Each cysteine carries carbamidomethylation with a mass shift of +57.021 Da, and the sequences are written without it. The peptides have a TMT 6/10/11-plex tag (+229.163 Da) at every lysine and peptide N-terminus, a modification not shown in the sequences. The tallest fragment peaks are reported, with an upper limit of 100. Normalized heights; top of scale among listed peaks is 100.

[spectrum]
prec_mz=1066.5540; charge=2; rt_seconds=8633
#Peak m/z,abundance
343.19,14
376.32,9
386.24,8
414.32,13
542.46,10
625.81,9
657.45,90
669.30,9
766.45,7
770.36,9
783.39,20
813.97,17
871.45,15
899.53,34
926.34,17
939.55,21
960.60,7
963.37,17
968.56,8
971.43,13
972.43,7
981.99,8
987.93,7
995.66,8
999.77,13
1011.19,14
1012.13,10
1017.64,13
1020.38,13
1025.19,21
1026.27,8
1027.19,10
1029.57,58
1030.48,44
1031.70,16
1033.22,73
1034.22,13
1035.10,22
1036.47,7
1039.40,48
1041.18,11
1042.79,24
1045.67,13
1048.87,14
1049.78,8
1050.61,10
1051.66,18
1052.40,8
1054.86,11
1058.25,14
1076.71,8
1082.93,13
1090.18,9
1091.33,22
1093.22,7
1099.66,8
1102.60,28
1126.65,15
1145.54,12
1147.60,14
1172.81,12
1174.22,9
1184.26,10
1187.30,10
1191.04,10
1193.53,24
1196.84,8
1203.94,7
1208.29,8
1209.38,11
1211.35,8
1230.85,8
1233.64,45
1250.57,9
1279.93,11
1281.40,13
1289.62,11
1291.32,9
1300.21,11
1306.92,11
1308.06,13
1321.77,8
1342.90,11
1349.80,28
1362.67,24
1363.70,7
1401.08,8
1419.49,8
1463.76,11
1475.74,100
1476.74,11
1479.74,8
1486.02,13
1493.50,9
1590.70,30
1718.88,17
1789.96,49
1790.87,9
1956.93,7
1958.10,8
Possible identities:
1. IAQDLEMYGVNYFAIR: near certain
Chemical formula: C95[13C]4H151N22[15N]O27S
Theoretical neutral mass: 2131.0975 Da
Precursor mass error: -1.9 ppm
Explained intensity: 39%
Measured neutral mass: 2131.093 Da
Explained peaks:
- 343.19: b(1)
- 386.24: a(2)
- 414.32: b(2)
- 542.46: b(3)
- 657.45: b(4)
- 669.30: y(5)
- 766.45: y(6)-NH3
- 770.36: b(5)
- 783.39: y(6)
- 871.45: a(6)
- 899.53: b(6)
- 939.55: y(8)
- 1102.60: y(9)
- 1193.53: b(8)
- 1233.64: y(10)
- 1250.57: b(9)
- 1321.77: a(10)
- 1349.80: b(10)
- 1362.67: y(11)
- 1363.70: y(11) isotope
- 1463.76: b(11)
- 1475.74: y(12)
- 1476.74: y(12) isotope
- 1590.70: y(13)
- 1718.88: y(14)
- 1789.96: y(15)
- 1790.87: y(15) isotope

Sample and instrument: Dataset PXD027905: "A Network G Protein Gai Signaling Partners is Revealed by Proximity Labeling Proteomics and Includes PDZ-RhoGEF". The analysed material came from Homo sapiens. Protein cleavage by trypsin. The instrument in this experiment was Orbitrap Fusion; ions were fragmented by CID. MS2 resolution: low (0.5 m/z tolerance).